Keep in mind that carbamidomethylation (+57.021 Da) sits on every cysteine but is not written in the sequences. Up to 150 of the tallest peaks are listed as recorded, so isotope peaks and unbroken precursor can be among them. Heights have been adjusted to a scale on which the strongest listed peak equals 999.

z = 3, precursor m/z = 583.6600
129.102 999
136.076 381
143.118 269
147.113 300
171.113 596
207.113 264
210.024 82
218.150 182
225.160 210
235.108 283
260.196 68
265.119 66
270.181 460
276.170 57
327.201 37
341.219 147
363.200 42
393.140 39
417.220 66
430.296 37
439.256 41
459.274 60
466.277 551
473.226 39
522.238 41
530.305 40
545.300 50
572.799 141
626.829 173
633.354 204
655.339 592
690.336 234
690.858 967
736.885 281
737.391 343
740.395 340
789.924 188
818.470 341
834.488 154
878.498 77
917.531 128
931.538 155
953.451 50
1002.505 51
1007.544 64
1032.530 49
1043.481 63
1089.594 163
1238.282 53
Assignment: VAVVAGYGDVGKGSAASLK
Conf.: 99%
Mods: none
Chemical formula: C77H129N21O25
Precursor error: +6.5 ppm
Explained intensity: 64%
Source protein: Adenosylhomocysteinase (ahcy-1, P27604)
Organism: Caenorhabditis elegans
Order taken from the database: V1-A2, G8-D9, G11-K12, G13-S17
Assigned peaks: 147.113: y1 | 260.196: y2 | 633.354: y7 | 818.470: y9 | 917.531: y10 | 459.274: y10++ | 1089.594: y12 | 545.300: y12++ | 626.829: y13++ | 655.339: y14++ | 690.858: y15++ | 740.395: y16++ | 789.924: y17++ | 171.113: b2 | 270.181: b3 | 129.102: y1-H2O | 143.118: a2 | 327.201: internal VVAG | 341.219: internal AVVA | 393.140: internal GYGD | 136.076: immonium Y

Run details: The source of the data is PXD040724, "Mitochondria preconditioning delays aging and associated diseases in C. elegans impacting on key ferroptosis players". The biological source of the sample is Caenorhabditis elegans. Recorded for this sample: material: whole worms; extract: tryptic digest of worm lysate. The proteins were cleaved with trypsin. The data come from Q Exactive.